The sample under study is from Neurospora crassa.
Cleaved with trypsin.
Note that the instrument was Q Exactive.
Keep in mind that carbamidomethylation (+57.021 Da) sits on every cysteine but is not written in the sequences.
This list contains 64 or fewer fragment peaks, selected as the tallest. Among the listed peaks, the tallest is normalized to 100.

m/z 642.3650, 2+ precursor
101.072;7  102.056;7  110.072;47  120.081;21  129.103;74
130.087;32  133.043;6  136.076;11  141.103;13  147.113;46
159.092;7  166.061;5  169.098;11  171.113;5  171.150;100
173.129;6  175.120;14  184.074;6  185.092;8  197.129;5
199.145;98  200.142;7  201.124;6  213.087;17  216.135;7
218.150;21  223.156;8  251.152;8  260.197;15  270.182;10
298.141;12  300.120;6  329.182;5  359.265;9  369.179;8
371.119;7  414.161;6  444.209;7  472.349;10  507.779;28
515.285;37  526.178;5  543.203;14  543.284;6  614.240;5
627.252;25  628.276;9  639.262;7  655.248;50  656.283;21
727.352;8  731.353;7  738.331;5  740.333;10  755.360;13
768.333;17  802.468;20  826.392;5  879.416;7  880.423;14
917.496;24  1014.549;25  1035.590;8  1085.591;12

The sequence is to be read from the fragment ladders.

The precursor, m/z 642.3650 with charge state 2+, has neutral mass 1282.715 Da.

y series (read from the C-terminus; start 19.018, water plus a proton):
y1 147.113: +128.095 = K
y2 260.197: +113.084 = L/I
y3 359.265: +99.068 = V
y4 472.349: +113.084 = L/I
y ion 802.468: +330.119 = a gap of unknown composition
y ion 917.496: +115.028 = D
y ion 1014.549: +97.053 = P
y ion 1085.591: +71.042 = A
The whole peptide (MH+) lies 198.13 above the last y ion, matching maybe V + V

For the b series, read from the N-terminus and start from a proton (1.007):
b2 199.145: +198.138 = maybe V + V
b3 270.182: +71.037 = A

The steps fix (198.138 Da)APD(330.119 Da)LVLK, where a mass stands for residues that they leave open. L is written for L/I.

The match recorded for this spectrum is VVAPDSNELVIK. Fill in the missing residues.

- VV: calculated 198.137, observed 198.138
- SNE: calculated 330.118, observed 330.119
Calculated mass 1282.713 Da; observed 1282.715 Da.

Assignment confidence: 0.99
Interpreted peaks: a2 at 171.150, b2 at 199.145, y1-H2O at 129.103, y1 at 147.113, y1-NH3 at 130.087, y9++ at 507.779, y9 at 1014.549, y8 at 917.496, y7 at 802.468, y2 at 260.197, internal-PDSNE at 543.203, y10 at 1085.591, y4 at 472.349, b3 at 270.182, y3 at 359.265, imm(E) at 102.056, internal-SNEL at 444.209, internal-PDSN at 414.161, internal-PDS at 300.120